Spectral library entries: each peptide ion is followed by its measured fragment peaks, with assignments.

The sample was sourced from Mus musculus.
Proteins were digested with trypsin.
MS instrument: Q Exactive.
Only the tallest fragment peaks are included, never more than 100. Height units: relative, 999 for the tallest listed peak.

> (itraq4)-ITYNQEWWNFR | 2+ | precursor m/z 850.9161
101.071	96	imm Q
110.071	301	?
112.087	83	imm R-NH3
120.081	355	imm F
130.065	124	?
136.076	541	imm Y
145.108	855	tag ion
145.114	104	?
158.092	212	y1-NH3
159.076	68	?
159.092	843	imm W
163.118	115	?
171.113	132	?
175.119	999	y1
183.149	95	?
195.076	69	?
197.128	67	?
199.107	102	?
211.144	92	?
226.118	98	?
228.183	70	?
230.113	180	?
230.198	256	a1
233.128	354	?
237.123	86	?
238.118	98	?
243.108	141	?
256.129	73	?
256.144	119	?
258.108	105	?
258.193	397	b1
260.138	90	?
261.123	323	?
284.139	276	?
286.151	125	?
291.215	613	?
300.134	88	?
301.129	99	?
301.200	74	?
303.176	131	?
305.160	91	y2-NH3
322.187	121	y2
341.230	77	b2-H2O
355.124	92	?
357.261	103	?
359.240	167	b2
372.151	132	int. NQE
378.247	111	?
385.189	123	?
387.198	242	?
392.263	402	?
402.178	66	?
404.227	114	?
419.204	164	y3-NH3
436.229	151	y3
447.201	226	?
476.298	76	?
492.332	71	?
494.310	76	a3
507.290	111	?
510.231	121	?
513.245	96	?
520.324	139	?
522.304	98	b3
530.236	102	?
548.250	128	?
550.261	75	?
588.255	83	?
590.303	124	?
605.282	72	y4-NH3
622.310	150	y4
633.408	66	?
636.347	135	b4
658.363	69	?
670.330	278	?
676.310	72	?
687.356	181	?
722.412	66	?
743.371	96	?
752.360	156	?
764.406	107	b5
790.388	96	?
806.391	198	?
808.386	398	y5
815.389	106	?
816.369	70	?
832.410	500	?
833.395	821	?
845.393	67	?
846.393	118	?
893.446	148	b6
902.596	83	?
937.430	105	y6
1065.490	153	y7
1162.504	95	y8-NH3
1179.526	196	y8
1190.503	69	?
1342.593	187	y9
1443.642	385	y10
1556.725	217	?
Confidence in the match: 99%

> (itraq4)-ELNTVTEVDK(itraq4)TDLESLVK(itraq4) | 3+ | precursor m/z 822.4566
110.071	136	?
120.081	159	?
133.043	77	?
136.076	239	?
145.108	668	tag ion
149.615	61	?
149.648	52	?
159.092	86	?
163.118	222	?
173.128	62	?
175.119	220	?
183.149	70	?
197.128	52	?
198.087	55	?
199.107	58	?
201.123	92	?
211.143	49	?
215.139	51	?
216.098	68	?
228.134	48	?
228.182	263	?
229.154	66	?
230.198	87	?
231.097	58	?
246.156	309	a1
258.193	111	?
274.151	427	b1
291.214	999	y1
294.180	48	?
301.199	104	?
330.165	70	int. VTE
330.225	127	?
359.241	64	a2
372.236	108	?
387.235	176	b2
388.268	71	?
390.283	330	y2
431.271	89	?
433.218	52	?
438.282	72	?
441.258	169	?
454.277	51	?
459.268	389	?
472.287	95	?
486.276	92	?
489.280	108	int. DK(itraq4)T
501.279	276	b3
503.367	106	y3
530.344	116	?
540.326	134	?
551.369	70	?
557.343	88	?
558.336	282	?
558.376	52	?
575.280	64	?
584.316	298	b4-H2O
590.400	195	y4
596.292	70	?
602.324	141	b4
603.357	61	?
604.306	58	int. DK(itraq4)TD
631.390	53	?
657.409	241	?
659.385	121	?
660.901	172	y9(2+)
680.377	74	?
683.385	90	b5-H2O
693.932	57	?
694.433	58	?
701.394	62	b5
703.374	49	?
707.927	101	?
708.431	108	?
717.385	67	?
719.444	90	y5
756.477	110	?
758.455	124	?
767.951	62	y11(2+)
781.421	51	?
804.348	92	?
816.454	59	prec-H2O(3+)
817.424	89	b12(2+)
832.532	136	y6
843.507	50	?
857.521	70	?
882.997	87	y13(2+)
887.531	57	?
913.477	50	b7-H2O
932.523	61	y14(2+)
933.464	113	?
945.503	53	?
947.553	80	y7
1018.549	56	?
1030.577	49	y8-H2O
1048.597	65	y8
1086.659	48	?
1213.642	160	?
1314.671	49	?
1500.751	65	?
1501.754	103	?
Confidence in the match: 90%

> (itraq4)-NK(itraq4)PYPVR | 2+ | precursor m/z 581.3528
110.071	160	?
112.087	35	imm R-NH3
113.107	22	?
129.102	22	?
130.097	25	?
136.076	25	imm Y
144.106	30	?
145.108	324	tag ion
145.114	41	?
157.108	27	y1-H2O
158.092	92	y1-NH3
162.135	25	?
163.118	66	?
169.134	155	?
175.119	753	y1
188.151	29	?
197.128	134	?
214.155	38	?
228.182	130	?
231.156	36	a1
233.129	45	?
246.194	27	?
255.145	40	?
257.161	50	y2-NH3
259.152	132	b1
260.136	37	?
261.123	73	?
266.178	67	?
272.172	42	?
290.146	63	?
290.213	51	?
291.215	369	?
292.178	35	?
300.706	41	?
301.199	76	?
310.188	46	?
311.207	56	?
314.706	27	?
316.174	24	?
347.234	25	?
348.236	155	?
354.213	270	y3-NH3
370.221	66	?
370.256	52	?
371.240	161	y3
382.239	267	?
387.211	58	?
387.248	169	?
395.735	25	?
396.236	335	b4(2+)
404.237	23	?
404.299	26	?
422.768	23	?
430.766	26	?
434.267	30	?
435.268	113	?
438.283	34	?
452.280	66	y6(2+)
461.270	30	?
474.272	24	?
480.299	41	?
494.299	32	b6(2+)
500.790	25	?
503.355	141	a2
509.302	29	?
515.269	43	?
515.311	26	?
517.275	41	y4-NH3
531.350	233	b2
533.322	60	int. K(itraq4)PY
534.301	50	y4
547.299	28	?
551.335	31	?
560.242	39	?
564.325	66	?
572.840	50	prec-NH3(2+)
601.296	70	?
614.328	91	y5-NH3
619.367	61	?
628.405	21	b3
630.338	26	?
631.356	602	y5
647.364	121	?
729.440	23	?
759.451	27	?
763.471	141	a4
791.466	217	b4
843.485	49	?
873.493	25	?
886.535	41	y6-NH3
903.555	165	y6
957.561	25	?
959.594	43	a6
987.586	31	b6
999.570	23	?
1000.572	167	?
1016.598	40	?
1017.596	999	?
1028.569	31	?
1030.570	40	?
Confidence in the match: 99%

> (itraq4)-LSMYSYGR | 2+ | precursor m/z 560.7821
104.053	28	imm M
110.071	116	?
112.087	46	imm R-NH3
120.081	50	?
136.076	276	imm Y
144.106	37	?
145.108	447	tag ion
157.108	23	y1-H2O
158.093	147	y1-NH3
163.120	61	?
172.108	37	?
173.092	17	?
175.119	339	y1
191.085	27	int. SM-CO
198.088	16	?
201.124	23	?
207.138	29	?
215.114	135	y2-NH3
219.080	49	int. SM
223.108	60	int. YS-CO
227.176	17	?
229.130	18	?
230.198	132	a1
232.141	56	y2
246.157	38	?
249.160	19	?
251.103	62	int. YS
255.145	46	?
258.194	188	b1
267.117	21	int. MY-CO
272.172	20	?
274.153	30	?
291.215	132	?
295.111	19	int. MY
308.124	17	int. SYG
314.153	52	?
327.215	26	b2-H2O
332.164	17	?
333.188	252	?
345.226	89	b2
364.133	28	int. SMY-H2O
371.278	68	?
378.177	125	y3-NH3
379.143	17	?
382.143	65	int. SMY
387.242	55	?
395.204	55	y3
396.155	23	?
400.268	21	?
404.299	33	?
409.221	17	?
418.212	23	?
429.787	31	?
431.188	16	?
443.784	17	?
448.217	25	?
448.271	69	a3
451.165	59	?
458.257	36	b3-H2O
465.209	62	y4-NH3
469.175	34	int. SMYS
476.267	147	b3
482.236	137	y4
484.362	43	?
516.291	20	?
523.245	18	?
528.308	25	?
530.307	53	?
549.264	24	?
551.778	47	prec-H2O(2+)
556.290	33	?
566.273	20	?
611.335	50	a4
627.333	20	?
628.274	41	y5-NH3
636.296	112	?
639.331	79	b4
645.300	200	y5
677.376	29	?
698.362	34	?
708.352	106	b5-H2O
726.363	66	b5
749.380	120	?
752.337	16	?
758.331	20	y6-H2O
776.341	168	y6
787.470	20	?
812.445	16	?
829.368	44	?
833.363	31	?
845.362	46	y7-H2O
845.443	16	?
846.355	26	?
862.464	175	?
863.373	858	y7
911.513	20	?
946.447	31	b7
958.445	95	?
975.547	210	?
976.455	999	?
Confidence in the match: 99%